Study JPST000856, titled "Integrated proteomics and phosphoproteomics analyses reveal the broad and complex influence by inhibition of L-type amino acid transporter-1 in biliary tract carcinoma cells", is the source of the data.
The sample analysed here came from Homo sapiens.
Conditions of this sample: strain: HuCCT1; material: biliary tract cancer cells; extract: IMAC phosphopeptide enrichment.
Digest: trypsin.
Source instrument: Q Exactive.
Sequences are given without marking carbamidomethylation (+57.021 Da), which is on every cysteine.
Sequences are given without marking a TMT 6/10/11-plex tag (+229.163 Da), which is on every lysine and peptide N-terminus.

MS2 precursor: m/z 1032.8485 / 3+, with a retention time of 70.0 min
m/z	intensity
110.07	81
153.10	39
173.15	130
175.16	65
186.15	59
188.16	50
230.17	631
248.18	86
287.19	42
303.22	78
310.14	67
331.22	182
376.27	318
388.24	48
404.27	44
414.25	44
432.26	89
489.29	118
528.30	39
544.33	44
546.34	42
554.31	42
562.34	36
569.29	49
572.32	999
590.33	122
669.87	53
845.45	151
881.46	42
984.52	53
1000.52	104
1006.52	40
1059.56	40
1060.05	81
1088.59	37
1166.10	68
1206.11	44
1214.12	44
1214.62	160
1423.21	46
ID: TTGT[Phospho]PPDSSLVTYELHSRPEQDK
Chance of being right: 0.85
Chemical formula: C125[13C]8H213N32[15N]2O48P
Mass error: +0.6 ppm
Intensity explained: 70%
Bond coverage: 9 of 22
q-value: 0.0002
Source protein: Dynactin subunit 2 (DCTN2, Q13561)
Residues: 195-217
Order not fixed by the main ion series: P5-D7, S8-E14, L15-H16, S17-R18, P19-D22
Fragment matches: immonium H 110.07 | whole tag 230.17 | a1 303.22 | int(PPD) 310.14 | b1 331.22 | y1 376.27 | a2 404.27 | b2-H2O 414.25 | b2 432.26 | b3 489.29 | b4-H3PO4 572.32 | y9(2+) 669.87 | y5 845.45 | b7-H3PO4 881.46 | y6-NH3 984.52 | y16(2+) 1059.56 | y16(2+)+i 1060.05 | y7 1088.59 | y19(2+) 1214.12